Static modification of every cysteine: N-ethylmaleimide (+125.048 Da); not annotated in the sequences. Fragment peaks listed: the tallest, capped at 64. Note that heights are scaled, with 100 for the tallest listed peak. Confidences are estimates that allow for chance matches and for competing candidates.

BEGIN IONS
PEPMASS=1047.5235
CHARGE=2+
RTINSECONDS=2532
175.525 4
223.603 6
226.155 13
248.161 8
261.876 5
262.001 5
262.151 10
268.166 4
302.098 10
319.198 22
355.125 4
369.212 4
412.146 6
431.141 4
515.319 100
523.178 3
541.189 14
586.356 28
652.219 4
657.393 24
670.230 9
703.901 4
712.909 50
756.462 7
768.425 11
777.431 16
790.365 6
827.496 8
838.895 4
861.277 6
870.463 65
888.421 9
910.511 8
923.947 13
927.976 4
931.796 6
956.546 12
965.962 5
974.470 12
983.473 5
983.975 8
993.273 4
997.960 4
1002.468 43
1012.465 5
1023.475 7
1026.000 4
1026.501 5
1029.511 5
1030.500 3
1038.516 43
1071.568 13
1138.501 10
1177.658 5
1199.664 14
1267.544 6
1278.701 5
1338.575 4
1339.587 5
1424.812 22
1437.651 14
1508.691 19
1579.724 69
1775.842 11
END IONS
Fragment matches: {"248.161": "y2", "319.198": "y3", "515.319": "y5", "586.356": "y6", "657.393": "y7", "756.462": "y8", "827.496": "y9", "956.546": "y10", "1071.568": "y11", "1199.664": "y12", "1424.812": "y14", "712.909": "y14(2+)", "777.431": "y15(2+)", "870.463": "y17(2+)", "927.976": "y18(2+)", "355.125": "b3", "412.146": "b4", "541.189": "b5", "670.230": "b6", "1023.475": "b9", "1138.501": "b10", "1267.544": "b11", "1338.575": "b12", "1437.651": "b13", "1508.691": "b14", "1579.724": "b15", "790.365": "b15(2+)", "838.895": "b16(2+)", "1775.842": "b17", "888.421": "b17(2+)", "923.947": "b18(2+)", "974.470": "b19(2+)", "703.901": "y14-H2O(2+)", "768.425": "y15-H2O(2+)", "523.178": "b5-H2O", "652.219": "b6-H2O", "965.962": "b19-NH3(2+)", "1038.516": "p-H2O(2+)", "226.155": "int. PK", "268.166": "int. APV", "302.098": "int. DGE", "369.212": "int. PVAT", "431.141": "int. DGEE", "1339.587": "b12+i"}
Matches:
* [Gln->pyro-Glu]-QQDGEEPKKDEAVAAPVATK	0.99
Precursor mass error: +2.3 ppm
Intensity explained: 83%
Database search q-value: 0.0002
Protein match: Failed axon connections (fax, Q95RI5)
Residues: 66-85
Species: Drosophila melanogaster
Neutral mass: 2093.032 Da

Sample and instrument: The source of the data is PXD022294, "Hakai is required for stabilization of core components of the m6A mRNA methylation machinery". The sample is from Drosophila melanogaster. The sample: strain: S2R+; material: cells; silac mix: Hakai knockdown (heavy) vs lacZ control knockdown (light), forward. Cleavage enzyme: trypsin. Data were collected with HCD fragmentation on Q Exactive Plus.